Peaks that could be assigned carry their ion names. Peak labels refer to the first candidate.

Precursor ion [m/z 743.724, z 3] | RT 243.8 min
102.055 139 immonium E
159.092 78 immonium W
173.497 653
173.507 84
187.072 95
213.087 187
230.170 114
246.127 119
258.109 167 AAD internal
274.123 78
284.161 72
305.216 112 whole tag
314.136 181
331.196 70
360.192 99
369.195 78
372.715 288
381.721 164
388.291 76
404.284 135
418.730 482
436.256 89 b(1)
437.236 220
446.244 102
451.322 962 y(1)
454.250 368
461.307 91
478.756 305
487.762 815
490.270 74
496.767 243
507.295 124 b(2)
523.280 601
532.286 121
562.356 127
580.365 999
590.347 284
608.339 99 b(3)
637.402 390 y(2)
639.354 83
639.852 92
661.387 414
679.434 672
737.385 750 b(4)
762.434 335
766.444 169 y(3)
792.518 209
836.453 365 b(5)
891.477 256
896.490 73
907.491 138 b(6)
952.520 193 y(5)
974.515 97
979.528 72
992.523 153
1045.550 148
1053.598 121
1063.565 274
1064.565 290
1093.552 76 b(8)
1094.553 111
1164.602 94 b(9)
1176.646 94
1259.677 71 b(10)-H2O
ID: [+304.2071]-MATEVAADALGEEWK[+304.2071]
Certainty: very likely, 90%
Chemical formula: C86[13C]14H159N19[15N]4O31S; Monoisotopic mass: 2228.1644 Da; Matched intensity: 27%; Cleavages seen: 12 of 14; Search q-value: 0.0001; From protein: Small ribosomal subunit protein eS6 (Rps6, P62754); Position in protein: 32-46; Species: Mus musculus; Order not fixed by the main ion series: A7-D8, G11-E12
Probable second peptide in the scan: [+304.2071]-VGEATETALTC[+57.0215]LVEK[+304.2071]/3 at m/z 743.75, with b(2) 461.307, y(2) 580.365, b(3) 590.347, b(4) 661.387, y(3) 679.434, b(5) 762.434, y(4) 792.518, b(6) 891.477, b(7) 992.523, y(6) 1053.598, b(8) 1063.565, b(9) 1176.646

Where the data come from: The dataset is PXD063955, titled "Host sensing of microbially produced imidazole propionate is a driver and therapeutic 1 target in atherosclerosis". The biological source of the sample is Mus musculus. The proteins had been digested by trypsin. Fragmentation: HCD; instrument: Orbitrap Fusion.